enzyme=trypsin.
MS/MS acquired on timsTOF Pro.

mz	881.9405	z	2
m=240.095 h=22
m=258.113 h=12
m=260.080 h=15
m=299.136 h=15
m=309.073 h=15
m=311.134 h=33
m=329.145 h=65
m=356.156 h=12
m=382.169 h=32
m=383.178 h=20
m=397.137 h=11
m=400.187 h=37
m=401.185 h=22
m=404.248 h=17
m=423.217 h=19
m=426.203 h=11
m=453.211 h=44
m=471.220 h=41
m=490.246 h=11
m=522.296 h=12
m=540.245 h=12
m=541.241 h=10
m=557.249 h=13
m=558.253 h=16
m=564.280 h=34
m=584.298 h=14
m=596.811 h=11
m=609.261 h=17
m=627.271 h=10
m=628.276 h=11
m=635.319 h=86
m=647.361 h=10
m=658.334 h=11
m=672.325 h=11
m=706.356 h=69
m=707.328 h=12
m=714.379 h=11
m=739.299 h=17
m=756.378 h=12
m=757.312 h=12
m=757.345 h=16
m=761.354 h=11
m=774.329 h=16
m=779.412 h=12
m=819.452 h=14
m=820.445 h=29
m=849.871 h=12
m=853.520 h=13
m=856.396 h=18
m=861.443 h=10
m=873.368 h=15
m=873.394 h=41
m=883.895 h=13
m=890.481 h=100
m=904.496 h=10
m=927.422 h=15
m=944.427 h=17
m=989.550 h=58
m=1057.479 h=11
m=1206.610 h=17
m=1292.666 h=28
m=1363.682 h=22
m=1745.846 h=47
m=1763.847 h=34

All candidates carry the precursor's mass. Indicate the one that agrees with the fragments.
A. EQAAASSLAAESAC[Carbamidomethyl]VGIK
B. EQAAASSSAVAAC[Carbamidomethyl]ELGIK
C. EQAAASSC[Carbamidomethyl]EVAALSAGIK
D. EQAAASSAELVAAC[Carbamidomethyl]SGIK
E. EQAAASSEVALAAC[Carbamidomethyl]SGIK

Candidate E. Matched b and y ions by option: 8 for A, 8 for B, 7 for C, 11 for D and 17 for E.

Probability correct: 0.99
Marked peaks: {"890.481": "y9", "635.319": "y6", "706.356": "y7", "329.145": "b3", "989.550": "y10", "453.211": "b5-H2O", "471.220": "b5", "873.394": "b9", "400.187": "b4", "564.280": "y5", "311.134": "b3-H2O", "382.169": "b4-H2O", "1292.666": "y13", "240.095": "b2-H2O", "1363.682": "y14", "944.427": "b10", "404.248": "y4", "774.329": "b8", "558.253": "b6", "927.422": "b10-NH3", "819.452": "y8", "757.312": "b8-NH3", "540.245": "b6-H2O", "258.113": "b2", "627.271": "b7-H2O"}